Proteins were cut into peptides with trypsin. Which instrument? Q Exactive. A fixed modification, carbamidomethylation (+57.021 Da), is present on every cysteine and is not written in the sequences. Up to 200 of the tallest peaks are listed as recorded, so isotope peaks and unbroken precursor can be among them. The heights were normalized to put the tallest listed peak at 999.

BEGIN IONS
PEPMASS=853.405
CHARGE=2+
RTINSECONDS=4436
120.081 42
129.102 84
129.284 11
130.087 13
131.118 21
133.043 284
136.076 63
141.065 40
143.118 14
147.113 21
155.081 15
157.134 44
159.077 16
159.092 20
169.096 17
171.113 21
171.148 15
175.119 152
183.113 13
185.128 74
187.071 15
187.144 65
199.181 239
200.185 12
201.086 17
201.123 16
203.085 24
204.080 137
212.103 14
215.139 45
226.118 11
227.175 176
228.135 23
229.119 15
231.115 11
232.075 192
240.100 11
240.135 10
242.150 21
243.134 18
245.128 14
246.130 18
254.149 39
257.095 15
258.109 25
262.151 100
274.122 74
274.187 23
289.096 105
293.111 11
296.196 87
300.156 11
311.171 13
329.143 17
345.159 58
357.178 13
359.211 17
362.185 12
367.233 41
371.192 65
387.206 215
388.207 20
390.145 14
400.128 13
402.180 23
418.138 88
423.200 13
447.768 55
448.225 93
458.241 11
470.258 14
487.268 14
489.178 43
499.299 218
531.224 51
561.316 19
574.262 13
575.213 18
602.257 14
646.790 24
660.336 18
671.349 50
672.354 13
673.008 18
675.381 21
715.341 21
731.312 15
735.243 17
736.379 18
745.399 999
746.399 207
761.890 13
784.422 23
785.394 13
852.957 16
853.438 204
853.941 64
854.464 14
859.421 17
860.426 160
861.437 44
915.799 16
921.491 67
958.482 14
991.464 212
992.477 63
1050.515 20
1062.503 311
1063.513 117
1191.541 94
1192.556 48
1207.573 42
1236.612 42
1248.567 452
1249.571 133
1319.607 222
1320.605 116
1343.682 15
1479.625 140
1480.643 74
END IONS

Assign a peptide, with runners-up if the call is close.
{"ILCAGEAMDPSLWSR": 0.99}

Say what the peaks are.
  745.399 y6
  1248.567 y11
  1062.503 y9
  133.043 immonium C(cam)
  199.181 a2
  1319.607 y12
  387.206 b3
  991.464 y8
  746.399 y6 isotope
  232.075 internal-CA
  227.175 b2
  860.426 y7
  175.119 y1
  1479.625 y13
  204.080 internal-CA-CO
  1249.571 y11 isotope
  1063.513 y9 isotope
  1320.605 y12 isotope
  289.096 internal-CAG
  262.151 y2
  1191.541 y10
  448.225 y3
  418.138 internal-CAGE
  274.122 internal-LC
  345.159 internal-LCA
  258.109 internal-AGE
  203.085 internal-AM
  402.180 internal-LCAG
  715.341 b7
  388.207 b3 isotope
  159.092 immonium W
  561.316 y4
  201.086 internal-EA
  329.143 internal-AGEA
  359.211 a3
  159.077 internal-GE-CO
  201.123 internal-SL
  731.312 y13-H2O 2+
  187.071 internal-GE
  245.128 y2-NH3
  183.113 internal-SL-H2O
  200.185 a2 isotope
  458.241 b4
  240.100 internal-AGE-H2O

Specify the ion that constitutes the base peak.
The signal at m/z 745.399 is annotated y6: the last 6 residues (PSLWSR), charge 1+.

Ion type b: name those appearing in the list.
b2, b3, b4 and b7.

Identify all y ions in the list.
y1, y2, y3, y4, y6, y7, y8, y9, y10, y11, y12 and y13.

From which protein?
Non-ribosomal peptide synthetase/polyketide synthase (MXAN_3779, Q1D5W2), residues 13681 to 13695.